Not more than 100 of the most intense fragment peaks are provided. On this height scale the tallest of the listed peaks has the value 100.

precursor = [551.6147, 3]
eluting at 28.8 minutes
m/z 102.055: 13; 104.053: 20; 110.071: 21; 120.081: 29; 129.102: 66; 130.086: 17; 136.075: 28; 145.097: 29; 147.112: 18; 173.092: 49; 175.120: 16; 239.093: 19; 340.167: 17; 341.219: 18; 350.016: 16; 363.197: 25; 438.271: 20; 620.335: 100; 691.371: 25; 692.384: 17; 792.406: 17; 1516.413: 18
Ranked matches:
* TALNVSGSMTAGTVTSR, 90%
Elemental formula: C66H117N21O26S; Theoretical neutral mass: 1651.8199 Da; Mass error: +1.4 ppm; Explained intensity: 44%; Bonds covered: 5 of 16; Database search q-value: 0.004; Protein match: Sodium/dicarboxylate symporter (VC_1235, Q9KSM1); Position in protein: 439-455; Species: Vibrio cholerae
Peak identities: y1 175.120 | y3 363.197 | y6 620.335 | y7 691.371 | b2 173.092 | a2 145.097 | imm M 104.053

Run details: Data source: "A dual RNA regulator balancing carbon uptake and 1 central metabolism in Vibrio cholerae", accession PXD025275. Sample: Vibrio cholerae O1 biovar El Tor str. N16961. Sample details: material: cell lysate immunoprecipitate; genotype: wild type with empty vector control; treatment: anti-FLAG pull-down; medium: LB; time: mid-log phase. For digestion, trypsin was used. Precursors were fragmented using HCD; instrument: Q Exactive Plus.